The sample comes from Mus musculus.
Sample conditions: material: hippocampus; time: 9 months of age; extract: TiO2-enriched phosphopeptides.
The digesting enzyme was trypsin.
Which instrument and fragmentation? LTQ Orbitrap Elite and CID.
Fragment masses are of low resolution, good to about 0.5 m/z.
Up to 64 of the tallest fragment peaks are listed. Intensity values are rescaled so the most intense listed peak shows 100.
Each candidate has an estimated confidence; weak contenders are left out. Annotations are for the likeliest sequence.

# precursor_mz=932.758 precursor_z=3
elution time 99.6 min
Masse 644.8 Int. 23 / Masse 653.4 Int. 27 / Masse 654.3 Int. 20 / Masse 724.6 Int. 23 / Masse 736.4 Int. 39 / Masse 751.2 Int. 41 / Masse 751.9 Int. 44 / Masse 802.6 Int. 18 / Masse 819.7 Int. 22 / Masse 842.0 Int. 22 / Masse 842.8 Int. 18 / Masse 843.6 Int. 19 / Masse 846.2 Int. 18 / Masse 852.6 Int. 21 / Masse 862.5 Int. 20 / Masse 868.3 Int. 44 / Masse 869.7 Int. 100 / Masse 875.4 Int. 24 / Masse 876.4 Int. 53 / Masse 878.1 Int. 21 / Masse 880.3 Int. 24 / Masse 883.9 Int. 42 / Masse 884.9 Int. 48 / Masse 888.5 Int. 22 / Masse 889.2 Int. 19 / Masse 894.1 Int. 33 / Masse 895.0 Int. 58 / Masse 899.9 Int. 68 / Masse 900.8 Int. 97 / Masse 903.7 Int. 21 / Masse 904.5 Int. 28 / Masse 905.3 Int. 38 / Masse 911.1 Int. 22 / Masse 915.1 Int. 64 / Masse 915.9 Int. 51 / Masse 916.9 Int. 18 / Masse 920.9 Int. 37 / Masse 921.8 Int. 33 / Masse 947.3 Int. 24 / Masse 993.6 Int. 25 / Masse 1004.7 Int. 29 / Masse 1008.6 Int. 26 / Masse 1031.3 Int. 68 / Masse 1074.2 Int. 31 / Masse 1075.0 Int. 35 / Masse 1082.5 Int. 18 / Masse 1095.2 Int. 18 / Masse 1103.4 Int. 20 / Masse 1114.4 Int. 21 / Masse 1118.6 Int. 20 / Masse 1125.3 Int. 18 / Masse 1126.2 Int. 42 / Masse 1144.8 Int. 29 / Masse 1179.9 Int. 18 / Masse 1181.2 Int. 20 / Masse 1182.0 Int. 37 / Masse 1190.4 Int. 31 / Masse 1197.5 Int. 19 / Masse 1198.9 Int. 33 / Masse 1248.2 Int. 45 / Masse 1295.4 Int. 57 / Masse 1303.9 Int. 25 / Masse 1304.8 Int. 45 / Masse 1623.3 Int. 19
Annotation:
| m/z | ion |
|---|---|
| 653.4 | y5 |
| 751.2 | y13++ |
| 842.0 | y14++ +T[Phospho] |
| 947.3 | y16++ +PL |
| 1031.3 | y18++ +PA |
| 1074.2 | y19++ +S |
| 1179.9 | y21++ +PL |
| 736.4 | b7 |
| 904.5 | b9 +PA |
| 1295.4 | b12 +PLT[Phospho] |
| 915.1 | b17++ |
| 1197.5 | b12-H3PO4 |
| 862.5 | b16-H2O++ |
Peptide: DEPPPLSPAPLT[Phospho]PAT[Phospho]PSSLDPFFSR - low / DEPPPLSPAPLT[Phospho]PATPSS[Phospho]LDPFFSR - very low / DEPPPLSPAPLT[Phospho]PATPS[Phospho]SLDPFFSR - very low / DEPPPLSPAPLTPAT[Phospho]PSS[Phospho]LDPFFSR - very low
The doubt is over which residue is modified.